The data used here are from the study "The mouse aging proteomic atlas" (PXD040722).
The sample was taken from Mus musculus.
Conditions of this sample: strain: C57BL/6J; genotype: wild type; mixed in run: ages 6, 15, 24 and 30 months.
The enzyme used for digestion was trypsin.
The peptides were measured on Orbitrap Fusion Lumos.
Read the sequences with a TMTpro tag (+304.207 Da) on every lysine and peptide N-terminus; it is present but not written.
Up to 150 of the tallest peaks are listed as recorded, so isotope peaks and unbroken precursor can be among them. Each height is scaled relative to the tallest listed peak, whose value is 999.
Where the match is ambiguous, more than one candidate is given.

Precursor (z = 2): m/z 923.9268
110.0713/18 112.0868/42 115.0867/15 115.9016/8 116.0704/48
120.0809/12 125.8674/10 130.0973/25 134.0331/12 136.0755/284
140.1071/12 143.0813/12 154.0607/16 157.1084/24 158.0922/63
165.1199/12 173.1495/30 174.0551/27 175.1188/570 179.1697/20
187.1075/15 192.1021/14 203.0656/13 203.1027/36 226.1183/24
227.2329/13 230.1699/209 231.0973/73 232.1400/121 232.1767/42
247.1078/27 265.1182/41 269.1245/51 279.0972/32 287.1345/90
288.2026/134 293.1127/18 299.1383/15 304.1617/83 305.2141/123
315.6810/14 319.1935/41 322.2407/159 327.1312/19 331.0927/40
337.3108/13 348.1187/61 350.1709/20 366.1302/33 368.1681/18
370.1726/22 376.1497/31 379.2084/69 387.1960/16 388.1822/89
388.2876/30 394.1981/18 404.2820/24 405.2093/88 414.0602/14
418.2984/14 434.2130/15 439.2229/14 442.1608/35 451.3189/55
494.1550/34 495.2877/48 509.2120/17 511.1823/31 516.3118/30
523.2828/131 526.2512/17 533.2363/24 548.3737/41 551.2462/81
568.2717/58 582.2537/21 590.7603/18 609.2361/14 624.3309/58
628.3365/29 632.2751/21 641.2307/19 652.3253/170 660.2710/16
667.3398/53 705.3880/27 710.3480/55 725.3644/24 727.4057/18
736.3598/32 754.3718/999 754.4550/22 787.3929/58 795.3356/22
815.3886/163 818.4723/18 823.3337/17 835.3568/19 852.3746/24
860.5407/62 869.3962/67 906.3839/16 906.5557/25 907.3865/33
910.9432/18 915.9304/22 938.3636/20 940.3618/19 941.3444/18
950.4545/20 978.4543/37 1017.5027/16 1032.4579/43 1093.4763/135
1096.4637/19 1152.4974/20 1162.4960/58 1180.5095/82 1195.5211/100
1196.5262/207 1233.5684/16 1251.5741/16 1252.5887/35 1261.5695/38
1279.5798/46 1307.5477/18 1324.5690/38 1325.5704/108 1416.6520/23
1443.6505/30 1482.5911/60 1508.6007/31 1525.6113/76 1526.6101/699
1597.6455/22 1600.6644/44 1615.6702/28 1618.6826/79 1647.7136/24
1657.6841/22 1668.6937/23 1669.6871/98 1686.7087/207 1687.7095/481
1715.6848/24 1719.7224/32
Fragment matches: 112.0868 = R-NH3 immonium, 136.0755 = Y immonium, 157.1084 = y1-H2O, 158.0922 = y1-NH3, 175.1188 = y1, 187.1075 = int(SV), 203.0656 = int(DS), 203.1027 = int(TE-CO), 231.0973 = int(TE), 247.1078 = int(YT-H2O), 265.1182 = int(YT), 279.0972 = int(YD), 287.1345 = y2-NH3, 293.1127 = int(EY), 299.1383 = int(YY-CO), 304.1617 = y2, 305.2141 = intact tag, 327.1312 = int(YY), 348.1187 = int(YDS-H2O), 350.1709 = int(SVY), 366.1302 = int(YDS), 387.1960 = y3-H2O, 388.1822 = y3-NH3, 405.2093 = y3, 442.1608 = int(YYD), 495.2877 = a1, 523.2828 = b1, 551.2462 = y4-NH3, 568.2717 = y4, 624.3309 = a2, 652.3253 = b2, 667.3398 = y5, 736.3598 = y6-H2O, 754.3718 = y6, 787.3929 = a3, 815.3886 = b3, 852.3746 = y7-NH3, 869.3962 = y7, 950.4545 = a4, 978.4543 = b4, 1032.4579 = y8, 1093.4763 = b5, 1162.4960 = b6-H2O, 1180.5095 = b6, 1195.5211 = y9, 1261.5695 = b7-H2O, 1279.5798 = b7, 1307.5477 = y10-NH3, 1324.5690 = y10
Rank 1: W[Dioxidation]EYYDSVYTER (fairly high, 90%)
Molecular formula: C78[13C]7H116N16[15N]2O28
Monoisotopic mass: 1845.8382 Da
Backbone bonds with an ion: 10 of 10
Species: Mus musculus
Observed mass: 1845.839 Da